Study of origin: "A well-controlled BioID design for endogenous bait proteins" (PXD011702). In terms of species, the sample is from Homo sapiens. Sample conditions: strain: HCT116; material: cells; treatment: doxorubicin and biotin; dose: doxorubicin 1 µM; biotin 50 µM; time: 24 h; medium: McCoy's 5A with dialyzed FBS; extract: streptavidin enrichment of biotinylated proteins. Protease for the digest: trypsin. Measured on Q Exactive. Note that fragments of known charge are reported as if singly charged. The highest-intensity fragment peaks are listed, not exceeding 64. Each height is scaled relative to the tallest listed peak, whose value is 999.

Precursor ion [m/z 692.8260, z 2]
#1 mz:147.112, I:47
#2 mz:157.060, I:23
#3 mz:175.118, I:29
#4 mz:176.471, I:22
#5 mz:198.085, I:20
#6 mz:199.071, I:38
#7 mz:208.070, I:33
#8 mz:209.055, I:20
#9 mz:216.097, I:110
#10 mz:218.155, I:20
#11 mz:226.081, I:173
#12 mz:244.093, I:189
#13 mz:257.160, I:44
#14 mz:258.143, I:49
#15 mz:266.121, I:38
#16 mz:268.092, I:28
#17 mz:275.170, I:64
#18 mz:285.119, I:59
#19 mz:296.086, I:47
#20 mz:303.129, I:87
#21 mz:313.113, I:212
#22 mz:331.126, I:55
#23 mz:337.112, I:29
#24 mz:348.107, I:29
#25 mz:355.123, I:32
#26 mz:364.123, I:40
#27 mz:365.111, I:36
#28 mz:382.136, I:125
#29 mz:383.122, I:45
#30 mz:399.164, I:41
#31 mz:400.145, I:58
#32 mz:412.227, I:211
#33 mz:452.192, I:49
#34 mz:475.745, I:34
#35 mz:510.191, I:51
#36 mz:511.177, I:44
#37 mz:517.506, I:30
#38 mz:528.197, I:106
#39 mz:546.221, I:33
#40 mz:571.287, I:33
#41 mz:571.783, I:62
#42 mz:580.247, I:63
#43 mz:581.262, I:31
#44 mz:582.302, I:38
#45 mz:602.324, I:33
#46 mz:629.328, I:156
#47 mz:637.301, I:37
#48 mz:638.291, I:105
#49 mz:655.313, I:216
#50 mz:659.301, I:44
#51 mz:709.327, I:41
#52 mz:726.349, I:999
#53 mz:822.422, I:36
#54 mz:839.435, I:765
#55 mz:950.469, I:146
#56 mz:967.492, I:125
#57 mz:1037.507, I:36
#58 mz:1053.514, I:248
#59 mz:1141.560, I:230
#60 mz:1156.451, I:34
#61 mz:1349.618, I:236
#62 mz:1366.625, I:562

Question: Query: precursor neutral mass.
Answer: 1383.637 Da [(m/z − 1.00728) × 2].

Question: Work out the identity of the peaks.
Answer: 147.112 y1 +K, 275.170 y2 +Q, 412.227 y3 +H, 655.313 y5 +QD, 726.349 y6 +A, 839.435 y7 +I, 967.492 y8 +Q, 1141.560 y10 +SS, 571.287 y10²⁺, 244.093 b2 +EN, 331.126 b3 +S, 546.221 b5 +SQ, 659.301 b6 +I, 257.160 y2-H2O, 258.143 y2-NH3, 637.301 y5-H2O, 638.291 y5-NH3, 709.327 y6-NH3, 822.422 y7-NH3, 950.469 y8-NH3, 475.745 y8-NH3²⁺, 1037.507 y9-NH3, 226.081 b2-H2O, 313.113 b3-H2O, 400.145 b4-H2O, 528.197 b5-H2O, 216.097 a2, 303.129 a3

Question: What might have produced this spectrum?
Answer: ENSSQIAQDHQK (99%)

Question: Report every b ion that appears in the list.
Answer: b2, b3, b5 and b6.

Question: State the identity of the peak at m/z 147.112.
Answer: m/z 147.112 is identified as y1, representing the last residue (K), charge 1+.

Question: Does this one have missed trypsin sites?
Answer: No, none.

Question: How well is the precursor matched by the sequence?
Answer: Error in ppm: -0.3 (calculated m/z 692.8262).